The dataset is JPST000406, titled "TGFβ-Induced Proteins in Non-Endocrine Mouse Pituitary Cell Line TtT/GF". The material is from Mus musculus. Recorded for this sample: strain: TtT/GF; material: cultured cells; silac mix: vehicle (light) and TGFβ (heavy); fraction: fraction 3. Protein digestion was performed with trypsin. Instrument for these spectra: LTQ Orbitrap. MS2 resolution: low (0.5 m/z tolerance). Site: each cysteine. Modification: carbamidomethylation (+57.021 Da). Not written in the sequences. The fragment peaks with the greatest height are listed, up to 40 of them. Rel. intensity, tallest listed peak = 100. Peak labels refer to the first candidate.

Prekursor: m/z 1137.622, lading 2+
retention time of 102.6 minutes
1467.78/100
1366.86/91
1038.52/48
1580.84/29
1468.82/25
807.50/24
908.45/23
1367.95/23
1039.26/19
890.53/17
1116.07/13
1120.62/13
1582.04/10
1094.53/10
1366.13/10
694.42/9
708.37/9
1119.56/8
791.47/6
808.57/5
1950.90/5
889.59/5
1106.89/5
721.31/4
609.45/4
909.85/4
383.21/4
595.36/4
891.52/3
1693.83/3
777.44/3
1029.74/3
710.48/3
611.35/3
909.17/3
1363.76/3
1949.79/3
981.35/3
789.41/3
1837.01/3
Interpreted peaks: y12 1366.86; y13 +T 1467.78; y14 +I 1580.84; y15 +I 1693.83; y19++ 1038.52; b7 694.42; b8 +I 807.50; b9 +T 908.45; b11 +PN 1119.56; b17 1837.01; y19-H2O++ 1029.74; b8-H2O 789.41; b9-H2O 890.53; b8 isotope 808.57; y12 isotope 1367.95; y13 isotope 1468.82; y14 isotope 1582.04
Best match: VVPVADIITPNQFEAELLSGR(+6)
Probability correct: 90%
Other possibilities: none in contention
Mods: a heavy SILAC label on R21 | Monoisotopic mass: 2273.2363 Da | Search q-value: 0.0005 | Source protein: Pyridoxal kinase (Pdxk, Q8K183) | Position in protein: 140-160 | Order not shown by the fragments: P3-D6, P10-N11, Q12-L17, L18-R21